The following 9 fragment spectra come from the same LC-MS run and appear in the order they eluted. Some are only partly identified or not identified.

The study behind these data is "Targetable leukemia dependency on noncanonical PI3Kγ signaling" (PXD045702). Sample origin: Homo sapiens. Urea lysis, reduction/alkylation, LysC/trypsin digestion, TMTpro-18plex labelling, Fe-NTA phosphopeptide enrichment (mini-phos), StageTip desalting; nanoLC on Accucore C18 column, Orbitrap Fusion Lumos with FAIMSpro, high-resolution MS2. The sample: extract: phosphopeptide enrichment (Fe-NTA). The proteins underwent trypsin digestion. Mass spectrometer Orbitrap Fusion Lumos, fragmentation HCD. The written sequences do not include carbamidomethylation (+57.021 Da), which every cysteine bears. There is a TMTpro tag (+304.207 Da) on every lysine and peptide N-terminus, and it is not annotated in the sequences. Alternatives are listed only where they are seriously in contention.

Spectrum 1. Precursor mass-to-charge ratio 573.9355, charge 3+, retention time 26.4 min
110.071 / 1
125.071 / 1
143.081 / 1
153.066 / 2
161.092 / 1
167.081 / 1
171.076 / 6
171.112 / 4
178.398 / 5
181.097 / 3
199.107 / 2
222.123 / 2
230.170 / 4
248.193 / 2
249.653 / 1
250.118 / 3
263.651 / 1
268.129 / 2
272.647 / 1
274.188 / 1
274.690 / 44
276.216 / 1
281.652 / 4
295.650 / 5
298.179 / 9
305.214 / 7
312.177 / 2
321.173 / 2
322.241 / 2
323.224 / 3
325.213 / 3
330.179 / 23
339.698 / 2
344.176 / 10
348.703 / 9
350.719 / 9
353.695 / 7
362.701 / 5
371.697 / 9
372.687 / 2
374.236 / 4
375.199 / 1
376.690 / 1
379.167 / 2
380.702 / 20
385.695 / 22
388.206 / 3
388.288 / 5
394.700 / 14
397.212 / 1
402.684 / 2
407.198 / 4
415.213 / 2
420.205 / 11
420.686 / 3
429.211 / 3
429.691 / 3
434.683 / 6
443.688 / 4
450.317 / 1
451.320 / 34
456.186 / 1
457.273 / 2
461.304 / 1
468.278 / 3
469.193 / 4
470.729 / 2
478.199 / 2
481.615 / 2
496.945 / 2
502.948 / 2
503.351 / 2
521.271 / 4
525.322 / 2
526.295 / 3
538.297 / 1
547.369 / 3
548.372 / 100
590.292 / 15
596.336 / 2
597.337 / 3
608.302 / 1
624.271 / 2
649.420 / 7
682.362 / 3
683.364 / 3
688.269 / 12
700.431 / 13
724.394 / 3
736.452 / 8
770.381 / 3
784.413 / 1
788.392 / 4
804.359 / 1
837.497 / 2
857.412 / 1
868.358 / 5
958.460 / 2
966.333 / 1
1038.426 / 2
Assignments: 451.320: y1, 548.372: y2, 274.690: y2++, 649.420: y3, 325.213: y3++, 736.452: y4, 837.497: y5, 521.271: b2-H3PO4, 688.269: b3-H3PO4, 966.333: b5-H2O, 305.214: intact tag
Peptide call: S(+79.97)M(+15.99)S(+79.97)PTSTPK [confident]
Share of listed intensity explained: 38% | Source protein: Pre-mRNA cleavage complex 2 protein Pcf11 (PCF11, O94913) | Species: Homo sapiens

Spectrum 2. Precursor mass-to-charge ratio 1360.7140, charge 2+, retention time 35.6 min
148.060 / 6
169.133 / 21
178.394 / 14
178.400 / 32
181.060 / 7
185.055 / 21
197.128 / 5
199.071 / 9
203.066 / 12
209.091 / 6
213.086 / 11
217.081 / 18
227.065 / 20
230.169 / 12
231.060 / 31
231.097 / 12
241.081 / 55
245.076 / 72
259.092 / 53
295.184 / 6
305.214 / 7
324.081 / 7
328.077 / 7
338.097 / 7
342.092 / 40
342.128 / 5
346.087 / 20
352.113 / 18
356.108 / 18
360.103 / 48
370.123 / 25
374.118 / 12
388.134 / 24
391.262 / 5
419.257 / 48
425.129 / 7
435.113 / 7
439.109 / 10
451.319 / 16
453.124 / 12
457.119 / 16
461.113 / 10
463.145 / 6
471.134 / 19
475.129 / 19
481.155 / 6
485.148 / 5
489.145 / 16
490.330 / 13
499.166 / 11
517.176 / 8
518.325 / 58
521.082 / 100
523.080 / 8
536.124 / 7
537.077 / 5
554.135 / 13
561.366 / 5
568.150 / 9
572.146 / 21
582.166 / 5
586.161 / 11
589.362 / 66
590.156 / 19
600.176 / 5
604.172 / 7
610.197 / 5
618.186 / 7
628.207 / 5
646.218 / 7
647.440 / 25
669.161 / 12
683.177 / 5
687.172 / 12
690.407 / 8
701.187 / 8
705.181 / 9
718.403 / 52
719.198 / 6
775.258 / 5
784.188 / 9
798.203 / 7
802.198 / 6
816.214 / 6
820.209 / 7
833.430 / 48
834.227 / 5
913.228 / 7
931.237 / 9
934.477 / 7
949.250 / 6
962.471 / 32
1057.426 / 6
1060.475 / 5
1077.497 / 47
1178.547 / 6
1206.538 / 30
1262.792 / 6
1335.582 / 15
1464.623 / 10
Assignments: no ion series assigned
Peptide call: none found

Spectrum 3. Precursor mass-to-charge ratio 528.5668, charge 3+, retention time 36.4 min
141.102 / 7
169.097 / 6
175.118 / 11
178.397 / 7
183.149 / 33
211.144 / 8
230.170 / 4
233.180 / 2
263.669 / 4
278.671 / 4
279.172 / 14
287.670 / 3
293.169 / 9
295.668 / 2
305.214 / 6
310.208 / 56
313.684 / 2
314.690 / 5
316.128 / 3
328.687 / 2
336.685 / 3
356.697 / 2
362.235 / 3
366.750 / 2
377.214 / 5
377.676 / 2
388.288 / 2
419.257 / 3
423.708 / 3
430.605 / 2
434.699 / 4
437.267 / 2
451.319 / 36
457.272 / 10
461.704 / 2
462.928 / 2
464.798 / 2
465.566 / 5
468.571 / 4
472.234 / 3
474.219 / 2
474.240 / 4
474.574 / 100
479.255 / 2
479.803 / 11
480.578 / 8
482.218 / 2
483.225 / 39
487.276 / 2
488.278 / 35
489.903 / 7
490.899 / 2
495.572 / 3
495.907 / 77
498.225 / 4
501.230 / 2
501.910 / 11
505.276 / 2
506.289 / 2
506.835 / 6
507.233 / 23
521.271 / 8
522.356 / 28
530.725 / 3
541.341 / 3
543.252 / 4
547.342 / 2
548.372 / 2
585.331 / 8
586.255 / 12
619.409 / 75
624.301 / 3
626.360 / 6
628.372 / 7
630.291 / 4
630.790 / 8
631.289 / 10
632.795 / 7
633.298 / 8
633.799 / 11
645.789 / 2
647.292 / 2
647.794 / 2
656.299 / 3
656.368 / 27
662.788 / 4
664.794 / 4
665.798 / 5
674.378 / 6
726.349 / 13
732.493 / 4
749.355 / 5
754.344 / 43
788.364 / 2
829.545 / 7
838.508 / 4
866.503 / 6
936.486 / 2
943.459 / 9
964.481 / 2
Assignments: no ion series assigned
Peptide call: no peptide assigned

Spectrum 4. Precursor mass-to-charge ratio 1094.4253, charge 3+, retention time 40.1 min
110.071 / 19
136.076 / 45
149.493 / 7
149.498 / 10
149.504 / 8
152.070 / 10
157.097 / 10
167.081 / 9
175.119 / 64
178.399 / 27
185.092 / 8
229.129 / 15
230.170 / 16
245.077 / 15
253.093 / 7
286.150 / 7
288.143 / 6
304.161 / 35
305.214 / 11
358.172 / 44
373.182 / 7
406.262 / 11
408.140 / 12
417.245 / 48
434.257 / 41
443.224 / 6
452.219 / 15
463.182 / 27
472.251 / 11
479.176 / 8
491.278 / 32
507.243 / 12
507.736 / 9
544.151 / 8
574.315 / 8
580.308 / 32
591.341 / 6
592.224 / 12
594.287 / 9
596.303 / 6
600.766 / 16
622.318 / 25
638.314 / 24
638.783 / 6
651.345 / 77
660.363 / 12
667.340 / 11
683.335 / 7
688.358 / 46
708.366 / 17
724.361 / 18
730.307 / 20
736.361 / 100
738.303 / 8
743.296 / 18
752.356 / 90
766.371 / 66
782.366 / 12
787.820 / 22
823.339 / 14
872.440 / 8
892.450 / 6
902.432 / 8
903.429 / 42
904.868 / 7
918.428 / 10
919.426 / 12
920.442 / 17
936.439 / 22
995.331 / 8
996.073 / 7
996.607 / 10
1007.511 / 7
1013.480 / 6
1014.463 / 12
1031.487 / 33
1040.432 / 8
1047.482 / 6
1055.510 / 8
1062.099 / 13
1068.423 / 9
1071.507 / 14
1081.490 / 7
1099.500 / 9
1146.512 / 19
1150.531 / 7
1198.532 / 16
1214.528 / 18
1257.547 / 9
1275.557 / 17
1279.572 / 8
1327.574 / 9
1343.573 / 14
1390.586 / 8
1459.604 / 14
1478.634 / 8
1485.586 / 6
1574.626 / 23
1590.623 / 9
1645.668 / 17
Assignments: no ion series assigned
Peptide call: no reliable match

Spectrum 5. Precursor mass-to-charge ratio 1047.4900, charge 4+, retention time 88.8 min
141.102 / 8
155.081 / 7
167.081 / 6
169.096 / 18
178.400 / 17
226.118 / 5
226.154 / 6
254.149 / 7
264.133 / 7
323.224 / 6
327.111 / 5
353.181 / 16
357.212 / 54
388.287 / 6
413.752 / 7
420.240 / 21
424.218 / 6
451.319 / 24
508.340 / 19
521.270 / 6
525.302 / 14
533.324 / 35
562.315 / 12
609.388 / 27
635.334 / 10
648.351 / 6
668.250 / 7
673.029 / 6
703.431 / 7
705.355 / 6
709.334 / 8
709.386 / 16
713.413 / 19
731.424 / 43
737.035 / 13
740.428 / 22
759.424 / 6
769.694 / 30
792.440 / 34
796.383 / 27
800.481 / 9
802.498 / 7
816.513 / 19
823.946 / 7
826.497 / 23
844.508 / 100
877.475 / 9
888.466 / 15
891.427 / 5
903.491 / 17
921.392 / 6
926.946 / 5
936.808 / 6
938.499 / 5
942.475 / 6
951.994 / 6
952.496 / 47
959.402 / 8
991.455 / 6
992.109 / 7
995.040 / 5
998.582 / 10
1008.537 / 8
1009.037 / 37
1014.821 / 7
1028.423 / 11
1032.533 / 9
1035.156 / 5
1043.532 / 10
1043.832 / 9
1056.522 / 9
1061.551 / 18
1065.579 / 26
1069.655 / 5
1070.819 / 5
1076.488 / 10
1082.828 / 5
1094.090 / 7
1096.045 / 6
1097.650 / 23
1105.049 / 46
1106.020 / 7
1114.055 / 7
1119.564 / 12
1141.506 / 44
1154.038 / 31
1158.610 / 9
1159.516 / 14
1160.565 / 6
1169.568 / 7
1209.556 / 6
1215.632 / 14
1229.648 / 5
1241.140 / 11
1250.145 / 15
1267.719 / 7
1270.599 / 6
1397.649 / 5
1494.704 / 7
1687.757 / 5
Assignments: 451.319: y1, 792.440: y4, 891.427: y12++, 926.946: y13++, 1154.038: y17++, 769.694: y17+++, 420.240: b1, 533.324: b2, 731.424: b4, 844.508: b5, 998.582: b7, 1097.650: b8, 942.475: y14-H3PO4++, 1056.522: y16-H3PO4++, 1105.049: y17-H3PO4++, 1169.568: y18-H3PO4++, 1209.556: y18-H2O++, 1270.599: y20-H3PO4++, 713.413: b4-H2O, 826.497: b5-H2O, 1267.719: b10-H3PO4, 703.431: a4, 816.513: a5, 1069.655: a8, 254.149: internal PGV
Peptide call: DLPTIPGVTS(+79.97)PSSDEPPMEASQSHLRNS(+79.97)PEDK [unlikely]; or DLPTIPGVTS(+79.97)PSSDEPPMEASQS(+79.97)HLRNSPEDK [unlikely]; or DLPTIPGVTS(+79.97)PSSDEPPMEAS(+79.97)QSHLRNSPEDK [unlikely]; or DLPTIPGVTSPS(+79.97)SDEPPMEASQSHLRNS(+79.97)PEDK [unlikely]
The fragments leave the site open.

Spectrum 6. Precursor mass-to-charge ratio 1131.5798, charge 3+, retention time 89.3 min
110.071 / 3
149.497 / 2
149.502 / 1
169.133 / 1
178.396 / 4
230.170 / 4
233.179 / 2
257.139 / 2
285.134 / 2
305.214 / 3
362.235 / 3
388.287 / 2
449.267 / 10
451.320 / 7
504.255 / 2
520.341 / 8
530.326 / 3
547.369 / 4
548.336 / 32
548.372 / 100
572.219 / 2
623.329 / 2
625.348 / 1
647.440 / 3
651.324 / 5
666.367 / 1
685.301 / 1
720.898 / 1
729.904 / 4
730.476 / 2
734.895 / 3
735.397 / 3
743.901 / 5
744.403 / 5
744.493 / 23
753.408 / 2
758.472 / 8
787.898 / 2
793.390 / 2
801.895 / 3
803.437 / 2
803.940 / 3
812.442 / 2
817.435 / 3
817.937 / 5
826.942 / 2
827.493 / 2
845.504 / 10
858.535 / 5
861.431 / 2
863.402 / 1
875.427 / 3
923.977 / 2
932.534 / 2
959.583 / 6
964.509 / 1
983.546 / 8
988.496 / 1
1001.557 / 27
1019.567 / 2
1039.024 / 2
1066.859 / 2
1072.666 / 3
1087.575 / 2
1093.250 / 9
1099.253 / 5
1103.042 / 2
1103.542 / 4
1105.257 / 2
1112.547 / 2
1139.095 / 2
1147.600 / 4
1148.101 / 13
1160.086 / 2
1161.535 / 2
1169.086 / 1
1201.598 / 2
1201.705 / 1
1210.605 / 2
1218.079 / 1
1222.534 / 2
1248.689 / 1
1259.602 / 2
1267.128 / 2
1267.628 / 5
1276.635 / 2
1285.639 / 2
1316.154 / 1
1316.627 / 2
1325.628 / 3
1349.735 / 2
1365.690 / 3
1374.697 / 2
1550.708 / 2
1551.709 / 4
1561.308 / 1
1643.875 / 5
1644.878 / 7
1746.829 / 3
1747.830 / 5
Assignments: 451.320: y1, 548.372: y2, 647.440: y3, 744.493: y4, 858.535: y5, 959.583: y6, 1072.666: y7, 1201.705: y8, 1643.875: y12, 964.509: y14++, 1147.600: y18++, 362.235: b1, 449.267: b2, 548.336: b3, 758.472: b5, 845.504: b6, 932.534: b7, 801.895: b13++, 875.427: b14++, 1139.095: y18-NH3++, 530.326: b3-H2O, 827.493: b6-H2O, 1001.557: b8-H3PO4, 520.341: a3, 730.476: a5, 257.139: internal HF-CO, 285.134: internal HF, 504.255: internal PPATH, 572.219: internal PDETE, 651.324: internal PPATHF, 685.301: internal PDETEI, 110.071: imm H, 305.214: intact tag, 1644.878: y12 isotope
Peptide call: GSVPLSSS(+79.97)PPATHFPDETEITNPVPK [probable]; or GSVPLSSSPPAT(+79.97)HFPDETEITNPVPK [unlikely]
The fragments leave the site open.
Share of listed intensity explained: 62% | Source protein: DNA topoisomerase 2-alpha (TOP2A, P11388) | Species: Homo sapiens

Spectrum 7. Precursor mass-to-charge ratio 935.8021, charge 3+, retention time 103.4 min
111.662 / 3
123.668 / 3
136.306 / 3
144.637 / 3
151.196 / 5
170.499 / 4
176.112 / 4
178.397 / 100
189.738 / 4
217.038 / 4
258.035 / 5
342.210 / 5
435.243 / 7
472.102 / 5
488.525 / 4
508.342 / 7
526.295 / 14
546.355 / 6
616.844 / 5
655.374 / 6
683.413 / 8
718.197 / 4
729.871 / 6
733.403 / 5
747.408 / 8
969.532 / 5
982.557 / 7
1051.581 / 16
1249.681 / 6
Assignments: 508.342: y2, 655.374: y3, 969.532: y6, 729.871: y10++, 546.355: b3, 683.413: b4, 342.210: b4++, 435.243: b6++, 982.557: b7, 1051.581: b8-H3PO4, 526.295: b8-H3PO4++, 1249.681: b10-H3PO4, 747.408: b12-H3PO4++
Peptide call: LGAHEGLS(+79.97)PTPFMNSNLM(+15.99)GK [confident]
Share of listed intensity explained: 38% | Source protein: Transcription factor 12 (TCF12, Q99081) | Species: Homo sapiens

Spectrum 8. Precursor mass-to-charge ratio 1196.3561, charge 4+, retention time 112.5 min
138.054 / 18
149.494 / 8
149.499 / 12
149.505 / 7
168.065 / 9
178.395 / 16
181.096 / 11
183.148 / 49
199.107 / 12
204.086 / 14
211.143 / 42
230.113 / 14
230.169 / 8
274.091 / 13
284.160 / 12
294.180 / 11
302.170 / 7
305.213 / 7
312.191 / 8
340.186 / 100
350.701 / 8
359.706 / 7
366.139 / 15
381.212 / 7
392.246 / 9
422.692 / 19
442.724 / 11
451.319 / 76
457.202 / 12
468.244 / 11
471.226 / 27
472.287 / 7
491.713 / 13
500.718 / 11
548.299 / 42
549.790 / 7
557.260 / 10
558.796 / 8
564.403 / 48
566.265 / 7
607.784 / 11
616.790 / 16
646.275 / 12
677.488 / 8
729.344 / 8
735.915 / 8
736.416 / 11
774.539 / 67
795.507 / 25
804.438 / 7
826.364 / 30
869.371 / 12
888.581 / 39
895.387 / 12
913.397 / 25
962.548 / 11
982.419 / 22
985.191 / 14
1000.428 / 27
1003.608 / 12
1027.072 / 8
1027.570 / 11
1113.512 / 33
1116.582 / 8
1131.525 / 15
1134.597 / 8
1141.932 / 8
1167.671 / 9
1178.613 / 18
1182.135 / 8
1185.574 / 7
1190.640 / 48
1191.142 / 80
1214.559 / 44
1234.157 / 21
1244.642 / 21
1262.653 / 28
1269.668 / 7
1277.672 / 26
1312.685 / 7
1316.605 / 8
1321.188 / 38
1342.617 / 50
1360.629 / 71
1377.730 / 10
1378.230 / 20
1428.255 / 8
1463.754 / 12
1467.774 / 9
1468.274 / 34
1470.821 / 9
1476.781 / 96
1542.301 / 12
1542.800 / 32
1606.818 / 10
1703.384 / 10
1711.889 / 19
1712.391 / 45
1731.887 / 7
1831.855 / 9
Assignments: 451.319: y1, 564.403: y2, 677.488: y3, 774.539: y4, 888.581: y5, 1003.608: y6, 1470.821: y11, 735.915: y11++, 962.548: y15++, 1027.072: y16++, 1190.640: y19++, 1234.157: y20++, 1277.672: y21++, 1321.188: y22++, 1377.730: y23++, 1428.255: y24++, 1476.781: y25++, 1542.301: y26++, 1606.818: y27++, 1711.889: y29++, 392.246: b1, 646.275: b3, 1131.525: b8, 1360.629: b10, 1182.135: y19-NH3++, 1312.685: y22-NH3++, 1467.774: y25-H2O++, 1468.274: y25-NH3++, 1703.384: y29-NH3++, 548.299: b3-H3PO4, 826.364: b5-H2O, 913.397: b6-H2O, 1000.428: b7-H2O, 1113.512: b8-H2O, 1134.597: b9-H3PO4, 1214.559: b9-H2O, 1262.653: b10-H3PO4, 1342.617: b10-H2O, 181.096: internal PT-H2O, 183.148: internal PI-CO, 199.107: internal PT, 211.143: internal PI, 230.113: internal TQ, 284.160: internal SLT-H2O, 294.180: internal PTL-H2O, 302.170: internal SLT, 312.191: internal PTL, 340.186: internal PIE, 468.244: internal QPIE, 471.226: internal PIEM, 305.213: intact tag, 736.416: y11++ isotope, 1027.570: y16++ isotope, 1191.142: y19++ isotope, 1378.230: y23++ isotope, 1542.800: y26++ isotope, 1712.391: y29++ isotope
Peptide call: SSS(+79.97)PTSSLTQPIEMPTLSSSPTEERPTVGPGQQDNPLLK [possible]; or SS(+79.97)SPTSSLTQPIEMPTLSSSPTEERPTVGPGQQDNPLLK [unlikely]
The fragments leave the site open.
Source protein: Lysine-specific demethylase 3B (KDM3B, Q7LBC6) | Species: Homo sapiens

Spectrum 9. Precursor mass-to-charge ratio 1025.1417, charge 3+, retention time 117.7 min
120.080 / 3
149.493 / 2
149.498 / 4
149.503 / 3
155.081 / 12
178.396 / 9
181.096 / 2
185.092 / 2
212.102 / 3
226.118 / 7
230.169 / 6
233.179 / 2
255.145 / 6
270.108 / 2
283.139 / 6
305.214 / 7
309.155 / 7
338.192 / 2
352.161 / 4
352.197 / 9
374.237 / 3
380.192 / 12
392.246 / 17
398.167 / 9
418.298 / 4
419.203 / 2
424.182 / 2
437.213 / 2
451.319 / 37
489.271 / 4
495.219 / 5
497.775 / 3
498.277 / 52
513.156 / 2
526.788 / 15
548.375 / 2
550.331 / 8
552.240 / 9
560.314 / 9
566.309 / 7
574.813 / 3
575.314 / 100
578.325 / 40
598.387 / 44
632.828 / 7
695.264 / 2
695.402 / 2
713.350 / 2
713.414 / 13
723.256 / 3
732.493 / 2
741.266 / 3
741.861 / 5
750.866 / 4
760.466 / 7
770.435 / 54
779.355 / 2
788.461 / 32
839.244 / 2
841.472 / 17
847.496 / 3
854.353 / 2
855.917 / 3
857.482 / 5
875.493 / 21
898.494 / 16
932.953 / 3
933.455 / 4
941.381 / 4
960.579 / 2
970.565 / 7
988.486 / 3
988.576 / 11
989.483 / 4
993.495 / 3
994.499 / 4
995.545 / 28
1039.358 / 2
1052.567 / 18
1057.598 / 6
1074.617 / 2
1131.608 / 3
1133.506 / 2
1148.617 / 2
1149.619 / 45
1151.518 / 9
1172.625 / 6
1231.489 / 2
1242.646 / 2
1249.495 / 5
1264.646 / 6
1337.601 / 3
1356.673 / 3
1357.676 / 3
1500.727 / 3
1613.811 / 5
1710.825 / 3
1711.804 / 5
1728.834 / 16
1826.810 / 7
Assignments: 451.319: y1, 598.387: y2, 713.414: y3, 770.435: y4, 841.472: y5, 898.494: y6, 995.545: y7, 498.277: y7++, 1052.567: y8, 526.788: y8++, 1149.619: y9, 575.314: y9++, 1264.646: y10, 632.828: y10++, 392.246: b1, 578.325: b2, 788.461: b4, 875.493: b5, 988.576: b6, 695.402: y3-H2O, 489.271: y7-H2O++, 1131.608: y9-H2O, 566.309: y9-H2O++, 560.314: b2-H2O, 857.482: b5-H2O, 970.565: b6-H2O, 1057.598: b7-H3PO4, 1172.625: b8-H3PO4, 1826.810: b14-H3PO4, 550.331: a2, 760.466: a4, 847.496: a5, 960.579: a6, 155.081: internal PG, 212.102: internal GPG, 226.118: internal PGA, 270.108: internal DPG, 283.139: internal GPGA, 309.155: internal PGPG, 380.192: internal PGPGA, 398.167: internal PGAGD, 437.213: internal PGPGAG, 120.080: imm F, 305.214: intact tag
Peptide call: SWPLSIS(+79.97)DS(+79.97)DSGLDPGPGAGDFK [possible]; or SWPLSIS(+79.97)DSDS(+79.97)GLDPGPGAGDFK [possible]; or SWPLSISDS(+79.97)DS(+79.97)GLDPGPGAGDFK [unlikely]
The fragments leave the site open.
Source protein: Rho GTPase-activating protein 45 (ARHGAP45, Q92619) | Species: Homo sapiens